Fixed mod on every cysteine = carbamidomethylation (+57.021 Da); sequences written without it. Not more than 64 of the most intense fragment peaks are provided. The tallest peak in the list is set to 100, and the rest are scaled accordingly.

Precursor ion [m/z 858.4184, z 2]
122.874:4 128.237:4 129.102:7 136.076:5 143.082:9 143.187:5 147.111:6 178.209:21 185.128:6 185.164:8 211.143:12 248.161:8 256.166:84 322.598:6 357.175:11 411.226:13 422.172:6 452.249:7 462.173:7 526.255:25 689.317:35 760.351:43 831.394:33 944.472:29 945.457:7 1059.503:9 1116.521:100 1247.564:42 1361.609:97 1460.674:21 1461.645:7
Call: AALVNMGDLAAYDYTK (0.99)
Formula: C76H118N18O25S | Stretches of unproven order: none
Peak annotations: 147.111 [y1], 248.161 [y2], 411.226 [y3], 526.255 [y4], 689.317 [y5], 760.351 [y6], 831.394 [y7], 944.472 [y8], 1059.503 [y9], 1116.521 [y10], 1247.564 [y11], 1361.609 [y12], 1460.674 [y13], 143.082 [b2], 256.166 [b3], 129.102 [y1-H2O], 452.249 [b5-NH3], 185.128 [int(AL)], 357.175 [int(GDLA)], 136.076 [Y immonium]

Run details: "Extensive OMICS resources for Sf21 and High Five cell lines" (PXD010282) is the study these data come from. Species listed for the study: Spodoptera frugiperda and Trichoplusia ni. The sample: strain: High Five; material: cells; extract: tryptic peptides, high pH reversed-phase prefractionated; method: MaxQuant Andromeda peak list, HCD FTMS. The sample was digested using trypsin. Charge deconvolution was applied to those fragments whose charge was readable.